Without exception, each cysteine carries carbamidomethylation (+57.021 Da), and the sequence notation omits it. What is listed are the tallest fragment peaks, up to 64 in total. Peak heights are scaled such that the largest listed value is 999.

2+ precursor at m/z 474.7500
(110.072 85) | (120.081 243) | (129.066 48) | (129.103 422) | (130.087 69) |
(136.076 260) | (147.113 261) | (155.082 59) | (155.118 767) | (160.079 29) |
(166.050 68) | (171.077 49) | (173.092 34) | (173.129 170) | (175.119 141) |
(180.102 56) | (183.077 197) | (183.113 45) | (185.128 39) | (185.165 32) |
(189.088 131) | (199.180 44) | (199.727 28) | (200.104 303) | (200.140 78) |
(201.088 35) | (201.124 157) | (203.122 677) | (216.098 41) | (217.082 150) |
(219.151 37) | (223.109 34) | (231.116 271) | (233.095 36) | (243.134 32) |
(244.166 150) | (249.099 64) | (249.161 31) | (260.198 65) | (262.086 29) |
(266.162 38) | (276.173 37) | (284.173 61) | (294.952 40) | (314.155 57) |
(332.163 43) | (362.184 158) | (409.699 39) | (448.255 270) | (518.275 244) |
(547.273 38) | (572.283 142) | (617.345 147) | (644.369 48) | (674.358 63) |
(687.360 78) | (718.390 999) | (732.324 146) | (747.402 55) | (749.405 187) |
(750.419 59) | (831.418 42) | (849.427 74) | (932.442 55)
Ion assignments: {"y1 +K": 147.113, "y2 +H": 284.173, "y5 +VSF": 617.345, "y6 +T": 718.390, "y7 +M": 849.427, "b2 +VM": 231.116, "b3 +T": 332.163, "b5 +VS": 518.275, "y1-H2O": 129.103, "y1-NH3": 130.087, "y2-H2O": 266.162, "y7-H2O": 831.418, "b3-H2O": 314.155, "a2": 203.122, "imm(H)": 110.072, "imm(F)": 120.081}
ID: VMTVSFHK
Confidence in the match: 0.90
Runners-up: none
Modifications: none
Molecular formula: C43H69N11O11S
Theoretical neutral mass: 947.4899 Da
Mass error: -4.7 ppm
Intensity explained: 43%
Bond coverage: 6 of 7
Precursor neutral mass: 947.485 Da

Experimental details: Origin (species): Homo sapiens. Peptides were produced with trypsin as the protease. For these spectra the fragmentation method was HCD.